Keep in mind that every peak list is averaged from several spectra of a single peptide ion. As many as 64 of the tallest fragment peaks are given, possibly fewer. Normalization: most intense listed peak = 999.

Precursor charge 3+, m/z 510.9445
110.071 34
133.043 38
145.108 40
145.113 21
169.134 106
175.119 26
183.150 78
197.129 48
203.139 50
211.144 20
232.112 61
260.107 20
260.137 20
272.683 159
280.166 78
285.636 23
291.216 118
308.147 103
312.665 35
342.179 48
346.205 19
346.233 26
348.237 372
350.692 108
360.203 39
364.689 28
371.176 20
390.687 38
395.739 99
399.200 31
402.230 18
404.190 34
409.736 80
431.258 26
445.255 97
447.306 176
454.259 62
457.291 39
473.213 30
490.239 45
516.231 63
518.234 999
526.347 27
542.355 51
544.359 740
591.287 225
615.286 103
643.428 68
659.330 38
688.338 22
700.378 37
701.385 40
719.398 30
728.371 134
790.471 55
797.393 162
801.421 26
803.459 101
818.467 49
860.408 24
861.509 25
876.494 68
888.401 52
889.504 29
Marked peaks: y1 (291.216) | y2 (348.237) | y3 (447.306) | y4 (544.359) | y4(2+) (272.683) | y5 (643.428) | y6 (803.459) | y6(2+) (402.230) | b1 (260.137) | b3 (404.190) | b4 (518.234) | b5 (615.286) | b6 (728.371) | b7 (888.401) | y4-H2O (526.347) | a4 (490.239) | a6 (700.378) | a7 (860.408) | int. VP-CO (169.134) | int. PI-CO (183.150) | int. VP (197.129) | int. PI (211.144) | int. C(cam)V-CO (232.112) | int. C(cam)V (260.107) | int. PIC(cam) (371.176) | C(cam) immonium (133.043) | cleaved tag (145.108)
Best candidate: (itraq4)-DSGNPIC(cam)VPVGK(itraq4) (firm, 99%)
Formula: C60[13C]6H111N17[15N]2O20S
Calculated monoisotopic mass: 1529.8115 Da
Bond coverage: 10 of 11
Stretches of unproven order: S2-G3

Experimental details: The sample comes from Plasmodium falciparum. MS2 fragmentation method: HCD.